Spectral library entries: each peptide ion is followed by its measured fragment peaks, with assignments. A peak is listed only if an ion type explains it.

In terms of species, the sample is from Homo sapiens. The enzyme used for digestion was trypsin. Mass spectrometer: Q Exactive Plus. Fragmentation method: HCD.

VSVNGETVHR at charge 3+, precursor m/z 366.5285
102.055: 0.06 (imm E)
110.071: 0.36 (imm H)
112.087: 0.05 (imm R-NH3)
144.077: 0.03 (NG-CO internal)
158.092: 0.05 (y1-NH3)
159.076: 0.03 (GE-CO internal)
159.113: 1.00 (a2)
169.097: 0.08 (b2-H2O)
172.071: 0.07 (NG internal)
175.119: 0.43 (y1)
187.071: 0.03 (GE internal)
187.107: 0.29 (b2)
214.119: 0.04 (VN internal)
256.650: 0.03 (y4++)
295.151: 0.06 (y2-NH3)
301.114: 0.05 (NGE internal)
312.177: 0.22 (y2)
338.182: 0.04 (TVH internal)
349.680: 0.04 (y6++)
382.208: 0.04 (b4-H2O)
398.188: 0.07 (y7-NH3++)
411.246: 0.11 (y3)
512.294: 0.33 (y4)
641.336: 0.08 (y5)
680.345: 0.02 (y6-H2O)
698.357: 0.29 (y6)
795.372: 0.16 (y7-NH3)
812.399: 0.49 (y7)
Confidence: very strong

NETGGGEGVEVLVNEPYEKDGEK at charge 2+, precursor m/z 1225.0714
129.103: 0.12 (y1-H2O)
147.113: 0.14 (y1)
216.099: 0.06 (a2)
226.082: 0.08 (b2-H2O)
244.092: 0.30 (b2)
327.130: 0.09 (b3-H2O)
333.176: 0.29 (y3)
345.142: 0.09 (b3)
384.150: 0.07 (b4-H2O)
402.162: 0.09 (b4)
448.207: 0.20 (y4)
498.198: 0.07 (b6-H2O)
576.297: 0.33 (y5)
627.239: 0.08 (b7-H2O)
645.252: 0.07 (b7)
705.338: 0.10 (y6)
783.328: 0.08 (b9-H2O)
784.312: 0.12 (b9-NH3)
801.334: 0.11 (b9)
965.459: 1.00 (y8)
1094.505: 0.15 (y9)
1103.528: 0.09 (y21++)
1104.035: 0.13 (y21++ iso1)
1190.531: 0.09 (y10-H2O)
1208.547: 0.44 (y10)
1290.599: 0.12 (y11-NH3)
1307.601: 0.39 (y11)
1420.685: 0.37 (y12)
1519.762: 0.16 (y13)
1630.779: 0.09 (y14-H2O)
1648.811: 0.27 (y14)
Confidence: very strong

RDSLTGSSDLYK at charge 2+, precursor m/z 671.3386
292.165: 0.06 (y2-H2O)
310.176: 0.34 (y2)
423.259: 0.12 (y3)
472.248: 0.04 (b4)
573.299: 0.07 (b5)
630.324: 0.05 (b6)
662.331: 0.07 (precursor-H2O++)
901.408: 0.05 (b9-H2O)
902.388: 0.09 (b9-NH3)
919.411: 1.00 (b9)
1032.496: 0.32 (b10)
1167.560: 0.16 (y11-H2O)
1195.559: 0.15 (b11)
Confidence: very strong

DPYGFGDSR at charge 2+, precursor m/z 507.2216
112.087: 0.04 (imm R-NH3)
120.081: 0.15 (imm F)
136.076: 1.00 (imm Y)
157.109: 0.02 (y1-H2O)
158.092: 0.09 (y1-NH3)
175.071: 0.02 (DS-CO internal)
175.119: 0.28 (y1)
185.057: 0.05 (DS-H2O internal)
185.092: 0.47 (a2)
193.097: 0.02 (YG-CO internal)
195.076: 0.05 (b2-H2O)
203.066: 0.09 (DS internal)
205.097: 0.02 (GF internal)
213.087: 0.31 (b2)
221.091: 0.04 (YG internal)
233.128: 0.14 (PY-CO internal)
245.124: 0.05 (y2-NH3)
261.123: 0.04 (PY internal)
262.151: 0.92 (y2)
318.146: 0.03 (PYG internal)
358.138: 0.08 (b3-H2O)
376.149: 0.06 (b3)
417.171: 0.02 (y4-NH3)
434.200: 0.15 (y4)
449.705: 0.03 (y8++)
564.241: 0.02 (y5-NH3)
581.267: 0.17 (y5)
621.260: 0.04 (y6-NH3)
638.288: 0.83 (y6)
784.325: 0.03 (y7-NH3)
801.351: 0.44 (y7)
Confidence: very strong

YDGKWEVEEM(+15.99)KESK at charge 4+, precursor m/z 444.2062
102.055: 0.14 (imm E)
129.102: 0.72 (y1-H2O)
130.086: 0.13 (y1-NH3)
136.076: 1.00 (imm Y)
147.113: 0.22 (y1)
159.091: 0.07 (imm W)
216.134: 0.03 (y2-H2O)
234.144: 0.13 (y2)
251.103: 0.03 (a2)
279.097: 0.03 (b2)
345.177: 0.06 (y3-H2O)
439.703: 0.03 (b7++)
487.232: 0.03 (DGKW internal)
491.285: 0.04 (y4)
638.314: 0.04 (y5)
703.361: 0.05 (y6-CH4SO)
767.361: 0.04 (y6)
832.403: 0.05 (y7-CH4SO)
896.400: 0.04 (y7)
931.469: 0.03 (y8-CH4SO)
995.474: 0.03 (y8)
Confidence: very strong